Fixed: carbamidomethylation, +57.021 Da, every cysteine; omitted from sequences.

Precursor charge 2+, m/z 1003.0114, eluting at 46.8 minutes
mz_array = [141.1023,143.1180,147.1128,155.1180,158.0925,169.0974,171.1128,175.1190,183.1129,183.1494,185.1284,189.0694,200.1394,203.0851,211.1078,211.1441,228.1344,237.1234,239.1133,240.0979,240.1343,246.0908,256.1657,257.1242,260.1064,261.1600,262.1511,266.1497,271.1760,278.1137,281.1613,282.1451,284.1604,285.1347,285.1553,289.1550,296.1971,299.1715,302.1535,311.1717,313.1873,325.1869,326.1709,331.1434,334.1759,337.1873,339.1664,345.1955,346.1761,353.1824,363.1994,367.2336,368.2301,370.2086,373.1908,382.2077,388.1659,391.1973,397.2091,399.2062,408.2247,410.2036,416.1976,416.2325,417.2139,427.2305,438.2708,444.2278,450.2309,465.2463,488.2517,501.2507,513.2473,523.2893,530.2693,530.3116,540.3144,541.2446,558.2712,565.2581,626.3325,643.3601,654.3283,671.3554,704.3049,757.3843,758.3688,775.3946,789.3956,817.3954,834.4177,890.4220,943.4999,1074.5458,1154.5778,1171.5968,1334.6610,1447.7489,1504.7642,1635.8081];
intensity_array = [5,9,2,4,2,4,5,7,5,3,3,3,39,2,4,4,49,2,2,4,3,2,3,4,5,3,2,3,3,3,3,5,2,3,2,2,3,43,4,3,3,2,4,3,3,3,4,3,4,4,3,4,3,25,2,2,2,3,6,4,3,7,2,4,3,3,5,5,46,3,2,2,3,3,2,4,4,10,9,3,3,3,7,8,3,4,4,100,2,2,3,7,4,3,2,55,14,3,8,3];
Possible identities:
#1 NIAAMGLYPAIDPLDSTSR 0.99
Modified residues: none | Formula: C87H141N23O29S | Intensity explained: 79% | Bond coverage: 15 of 18 | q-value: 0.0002 | Protein: ATP synthase subunit beta (atpD, A0A191W7F8) | Protein positions: 332-350 | Precursor neutral mass: 2004.008 Da
Matched peaks: 775.39: y_7, 1171.60: y_11, 228.13: b_2, 450.23: y_4, 299.17: b_3, 200.14: a_2, 370.21: b_4, 1334.66: y_12, 541.24: b_6-17, 558.27: b_6, 143.12: internal GL-28, 1504.76: y_14, 671.36: b_7, 654.33: b_7-17, 890.42: y_8, 175.12: y_1, 397.21: internal PAID, 171.11: internal GL, 141.10: internal PA-28, 282.15: b_3-17, 260.11: internal AMG, 169.10: internal PA, 211.14: internal PL, 757.38: y_7-18, 302.15: internal MGL, 353.18: b_4-17, 326.17: internal IDP, 346.18: y_3-17, 211.11: b_2-17, 758.37: y_7-17, 643.36: a_7, 1635.81: y_15, 331.14: internal AAMG, 363.20: y_3, 281.16: b_3-18, 271.18: a_3, 183.15: internal PL-28, 565.26: y_5, 256.17: internal IAA, 1074.55: y_10, 189.07: internal MG, 834.42: b_8, 1447.75: y_13, 185.13: internal IA, 334.18: internal GLY, 501.25: b_5, 262.15: y_2, 203.09: internal AM, 373.19: internal AMGL, 1154.58: y_11-17, 158.09: y_1-17, 817.40: b_8-17

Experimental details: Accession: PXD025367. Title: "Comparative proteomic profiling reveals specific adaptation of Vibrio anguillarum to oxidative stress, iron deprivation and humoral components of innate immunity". Sampled organism(s): Vibrio anguillarum. The proteins underwent trypsin digestion. The peptide ions were fragmented by HCD; the mass spectrometer was Q Exactive.